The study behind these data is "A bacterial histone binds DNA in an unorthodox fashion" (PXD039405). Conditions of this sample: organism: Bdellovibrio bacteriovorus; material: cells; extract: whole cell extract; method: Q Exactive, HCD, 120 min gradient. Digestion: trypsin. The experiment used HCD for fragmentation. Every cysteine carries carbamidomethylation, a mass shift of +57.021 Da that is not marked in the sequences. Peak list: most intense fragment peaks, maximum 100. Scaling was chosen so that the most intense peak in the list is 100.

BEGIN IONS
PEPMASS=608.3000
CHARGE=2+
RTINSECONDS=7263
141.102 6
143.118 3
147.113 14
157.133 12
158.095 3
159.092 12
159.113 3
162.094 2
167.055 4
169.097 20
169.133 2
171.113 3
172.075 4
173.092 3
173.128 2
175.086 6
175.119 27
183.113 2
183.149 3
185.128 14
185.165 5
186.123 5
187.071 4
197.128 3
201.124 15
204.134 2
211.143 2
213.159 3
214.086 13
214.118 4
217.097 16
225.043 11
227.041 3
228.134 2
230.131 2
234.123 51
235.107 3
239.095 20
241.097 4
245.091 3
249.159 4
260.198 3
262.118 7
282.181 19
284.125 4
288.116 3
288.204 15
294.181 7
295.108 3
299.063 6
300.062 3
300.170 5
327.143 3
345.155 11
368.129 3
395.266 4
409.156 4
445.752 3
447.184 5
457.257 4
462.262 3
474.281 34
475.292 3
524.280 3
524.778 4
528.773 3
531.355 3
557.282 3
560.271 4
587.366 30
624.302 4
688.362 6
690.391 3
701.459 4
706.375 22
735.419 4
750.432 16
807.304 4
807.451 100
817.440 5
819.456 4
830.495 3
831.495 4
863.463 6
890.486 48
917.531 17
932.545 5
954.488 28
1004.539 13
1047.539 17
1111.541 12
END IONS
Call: NFM[Oxidation]GYLWIR
Conf.: near certain, 99%
Formula: C58H82N14O13S
Monoisotopic mass: 1214.5907 Da
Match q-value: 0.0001
Measured neutral mass: 1214.585 Da
Fragment ions: 175.119 is y1; 288.204 is y2; 474.281 is y3; 587.366 is y4; 750.432 is y5; 807.451 is y6; 954.488 is y7; 262.118 is b2; 409.156 is b3; 158.095 is y1-NH3; 457.257 is y3-NH3; 890.486 is y7-CH4SO; 245.091 is b2-NH3; 345.155 is b3-CH4SO; 234.123 is a2; 295.108 is int. FM[Oxidation]; 300.170 is int. LW; 368.129 is int. M[Oxidation]GY; 159.092 is Imm-W
Likely interfering peptide: IPALIPDAYIK (2+, m/z 607.36): 147.113 is y1; 211.143 is b2; 260.198 is y2; 282.181 is b3; 395.266 is b4; 706.375 is y6; 819.456 is y7; 932.545 is y8